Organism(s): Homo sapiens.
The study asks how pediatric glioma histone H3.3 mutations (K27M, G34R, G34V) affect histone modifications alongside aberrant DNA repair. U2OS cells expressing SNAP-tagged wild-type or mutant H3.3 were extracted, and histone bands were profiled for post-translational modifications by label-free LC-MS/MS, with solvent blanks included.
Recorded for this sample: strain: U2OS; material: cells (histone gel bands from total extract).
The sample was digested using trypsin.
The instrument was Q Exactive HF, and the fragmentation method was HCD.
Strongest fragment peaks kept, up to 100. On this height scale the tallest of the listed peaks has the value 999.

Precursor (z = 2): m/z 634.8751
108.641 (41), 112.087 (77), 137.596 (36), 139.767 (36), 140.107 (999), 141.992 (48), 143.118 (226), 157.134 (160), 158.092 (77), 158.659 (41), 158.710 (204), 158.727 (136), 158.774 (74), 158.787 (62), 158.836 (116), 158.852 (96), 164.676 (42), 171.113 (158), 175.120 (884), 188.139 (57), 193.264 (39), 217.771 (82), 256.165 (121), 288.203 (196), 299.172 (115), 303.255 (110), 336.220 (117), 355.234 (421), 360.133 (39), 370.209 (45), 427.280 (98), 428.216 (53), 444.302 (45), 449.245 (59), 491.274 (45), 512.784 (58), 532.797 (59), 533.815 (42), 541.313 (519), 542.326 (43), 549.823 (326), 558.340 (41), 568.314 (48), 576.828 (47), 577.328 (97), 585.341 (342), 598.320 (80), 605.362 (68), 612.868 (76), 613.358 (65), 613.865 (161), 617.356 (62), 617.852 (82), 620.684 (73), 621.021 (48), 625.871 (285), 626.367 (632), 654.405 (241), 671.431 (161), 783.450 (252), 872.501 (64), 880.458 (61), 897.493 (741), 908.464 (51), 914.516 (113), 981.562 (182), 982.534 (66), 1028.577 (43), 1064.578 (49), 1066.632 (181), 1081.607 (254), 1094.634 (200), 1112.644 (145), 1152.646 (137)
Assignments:
175.12,y(1) +R
288.20,y(2) +L
444.30,y(3) +R
671.43,y(5) +LN
336.22,y(5)^2+
914.52,y(7) +NE
549.82,y(8)^2+ +K(prop)
585.34,y(9)^2+ +A
171.11,b(2) +VA
355.23,b(3) +K(prop)
598.32,b(5) +NE
491.27,b(8)^2+ +LNR
1094.63,b(9) +L
158.09,y(1)-17
427.28,y(3)-17
654.41,y(5)-17
783.45,y(6)-17
897.49,y(7)-17
449.25,y(7)-17^2+
1081.61,y(8)-17
1152.65,y(9)-17
576.83,y(9)-17^2+
143.12,a(2)
1066.63,a(9)
625.87,precursor-18^2+
626.37,precursor-17^2+
256.17,int AK(prop)
299.17,int K(prop)N
370.21,int AK(prop)N
428.22,int K(prop)NE
112.09,immonium R-17
Peptide candidates:
  VAK(prop)NELNRLR - 0.90
Theoretical neutral mass: 1267.7361 Da
Intensity explained: 59%
From protein: Ribosome biogenesis regulatory protein homolog (RRS1, Q15050)
Neutral mass: 1267.736 Da
Order not shown by the fragments: N4-E5, L6-N7